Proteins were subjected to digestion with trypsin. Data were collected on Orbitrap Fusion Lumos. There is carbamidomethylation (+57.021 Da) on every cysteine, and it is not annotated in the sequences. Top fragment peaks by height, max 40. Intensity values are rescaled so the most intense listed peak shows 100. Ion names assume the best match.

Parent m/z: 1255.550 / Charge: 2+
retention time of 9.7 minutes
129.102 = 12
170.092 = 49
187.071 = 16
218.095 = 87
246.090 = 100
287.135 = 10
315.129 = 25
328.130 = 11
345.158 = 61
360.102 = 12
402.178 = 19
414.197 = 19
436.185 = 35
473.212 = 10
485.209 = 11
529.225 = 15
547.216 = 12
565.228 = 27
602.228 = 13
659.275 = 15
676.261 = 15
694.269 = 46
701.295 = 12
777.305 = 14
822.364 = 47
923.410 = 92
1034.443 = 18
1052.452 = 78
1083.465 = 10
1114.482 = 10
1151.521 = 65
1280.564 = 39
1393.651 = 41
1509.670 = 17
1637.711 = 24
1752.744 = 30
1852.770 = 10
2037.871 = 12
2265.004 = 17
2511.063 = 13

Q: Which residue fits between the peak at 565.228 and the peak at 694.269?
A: Between the peaks lies a gap of 129.041, matching glutamate (E), for which the residue mass is 129.043.

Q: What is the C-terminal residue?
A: It is lysine (K).

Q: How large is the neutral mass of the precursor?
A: Taking the proton mass 1.00728 off the m/z and then multiplying by 2 gives 2509.085 Da.

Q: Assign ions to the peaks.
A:
mz,ion
436.185,y3 +CEK
565.228,y4 +E
694.269,y5 +E
822.364,y6 +K
923.410,y7 +T
1052.452,y8 +E
1151.521,y9 +V
1280.564,y10 +E
1393.651,y11 +L
1637.711,y13 +ED
1752.744,y14 +D
2037.871,y17 +GEV
1083.465,y19^2 +GA
2265.004,y20 +V
246.090,b2 +NM
345.158,b3 +V
402.178,b4 +G
473.212,b5 +A
659.275,b7 +GE
129.102,y1-18
547.216,y4-18
676.261,y5-18
1034.443,y8-18
328.130,b3-17
218.095,a2
187.071,int GE
315.129,int GAGE
360.102,int DED

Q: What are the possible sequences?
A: NMVGAGEVDEDLEVETKEECEK
Probability: 99%
Runners-up: none close

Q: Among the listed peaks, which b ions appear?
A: b2, b3, b4, b5 and b7.

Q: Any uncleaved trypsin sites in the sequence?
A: 1 missed: after K17.

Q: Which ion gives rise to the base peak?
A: You are looking at b2 at m/z 246.090, which corresponds to the first 2 residues (NM), charge 1+.

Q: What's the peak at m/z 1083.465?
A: The identity of the m/z 1083.465 peak is y19^2: the last 19 residues (GAGEVDEDLEVETKEECEK), charge 2+.